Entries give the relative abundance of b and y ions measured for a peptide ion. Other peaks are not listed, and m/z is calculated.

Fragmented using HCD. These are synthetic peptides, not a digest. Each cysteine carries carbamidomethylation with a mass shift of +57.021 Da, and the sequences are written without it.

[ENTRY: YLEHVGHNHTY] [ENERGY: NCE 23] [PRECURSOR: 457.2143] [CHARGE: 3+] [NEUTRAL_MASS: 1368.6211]
idx	m/z	RA [%]	annotation
1	182.081	8	y(1)
2	272.132	1	b(4)++
3	277.155	17	b(2)
4	283.129	11	y(2)
5	336.148	2	y(5)++
6	350.177	1	b(6)++
7	364.659	2	y(6)++
8	406.197	3	b(3)
9	414.193	4	y(7)++
10	418.706	2	b(7)++
11	420.188	1	y(3)
12	475.728	1	b(8)++
13	482.723	16	y(8)++
14	534.231	3	y(4)
15	543.256	3	b(4)
16	544.257	15	b(9)++
17	547.244	100	y(9)++
18	594.781	22	b(10)++
19	603.786	90	y(10)++
20	642.325	1	b(5)
21	671.290	1	y(5)
22	699.346	1	b(6)
23	728.311	8	y(6)
24	827.379	4	y(7)
25	950.448	1	b(8)

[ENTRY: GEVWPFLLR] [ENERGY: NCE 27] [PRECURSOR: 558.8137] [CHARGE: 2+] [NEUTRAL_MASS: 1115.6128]
idx	m/z	RA [%]	annotation
1	175.119	2	y(1)
2	187.071	16	b(2)
3	286.140	19	b(3)
4	288.203	2	y(2)
5	323.208	8	y(5)++
6	401.287	2	y(3)
7	416.247	13	y(6)++
8	465.782	1	y(7)++
9	472.219	11	b(4)
10	548.355	4	y(4)
11	569.272	1	b(5)
12	645.408	100	y(5)
13	829.424	1	b(7)
14	831.488	29	y(6)
15	930.556	8	y(7)

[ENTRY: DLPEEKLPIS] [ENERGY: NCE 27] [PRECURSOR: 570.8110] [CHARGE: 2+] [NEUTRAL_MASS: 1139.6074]
idx	m/z	RA [%]	annotation
1	106.050	1	y(1)
2	219.134	1	y(2)
3	229.118	4	b(2)
4	316.187	3	y(3)
5	326.171	1	b(3)
6	413.221	1	b(7)++
7	429.271	1	y(4)
8	456.755	100	y(8)++
9	461.748	3	b(8)++
10	513.297	1	y(9)++
11	518.290	1	b(9)++
12	557.366	1	y(5)
13	584.256	1	b(5)
14	686.408	2	y(6)
15	712.351	1	b(6)
16	815.451	2	y(7)
17	825.435	3	b(7)
18	912.504	9	y(8)
19	922.488	1	b(8)
20	1035.572	1	b(9)

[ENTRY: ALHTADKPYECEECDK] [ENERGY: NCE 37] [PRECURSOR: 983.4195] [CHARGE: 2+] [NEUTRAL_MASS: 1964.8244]
idx	m/z	RA [%]	annotation
1	147.113	15	y(1)
2	262.140	24	y(2)
3	322.187	100	b(3)
4	422.170	41	y(3)
5	423.235	33	b(4)
6	551.213	15	y(4)
7	609.299	21	b(6)
8	680.256	16	y(5)
9	737.394	15	b(7)
10	840.286	37	y(6)
11	969.329	21	y(7)
12	1229.445	87	y(9)
13	1357.540	25	y(10)
14	1472.567	10	y(11)
15	1543.604	11	y(12)

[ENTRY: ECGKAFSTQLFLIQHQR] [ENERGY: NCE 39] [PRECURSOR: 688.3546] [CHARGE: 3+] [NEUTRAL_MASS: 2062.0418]
idx	m/z	RA [%]	annotation
1	175.119	60	y(1)
2	220.622	6	y(3)++
3	290.081	11	b(2)
4	303.178	31	y(2)
5	341.193	8	y(5)++
6	440.236	49	y(3)
7	475.197	4	b(4)
8	527.811	3	y(8)++
9	546.234	9	b(5)
10	568.295	82	y(4)
11	681.379	100	y(5)
12	693.302	10	b(6)
13	794.463	82	y(6)
14	941.532	77	y(7)
15	1009.441	8	b(9)
16	1054.616	28	y(8)
17	1182.674	8	y(9)
18	1370.754	5	y(11)

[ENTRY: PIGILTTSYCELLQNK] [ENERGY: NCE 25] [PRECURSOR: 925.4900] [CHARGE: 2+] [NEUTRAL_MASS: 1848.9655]
idx	m/z	RA [%]	annotation
1	147.113	7	y(1)
2	211.144	33	b(2)
3	261.156	33	y(2)
4	268.166	59	b(3)
5	381.250	100	b(4)
6	389.214	30	y(3)
7	494.334	68	b(5)
8	502.298	28	y(4)
9	595.381	28	b(6)
10	615.382	12	y(5)
11	678.827	2	y(11)++
12	696.429	10	b(7)
13	735.369	3	y(12)++
14	744.425	7	y(6)
15	783.461	7	b(8)
16	820.422	9	y(14)++
17	876.964	8	y(15)++
18	904.456	22	y(7)
19	946.524	4	b(9)
20	1067.519	23	y(8)
21	1106.555	2	b(10)
22	1154.551	40	y(9)
23	1235.598	8	b(11)
24	1255.599	47	y(10)
25	1348.682	11	b(12)
26	1356.646	87	y(11)
27	1461.766	10	b(13)
28	1469.730	74	y(12)
29	1582.815	6	y(13)
30	1589.824	5	b(14)
31	1639.836	28	y(14)
32	1703.867	1	b(15)
33	1752.920	1	y(15)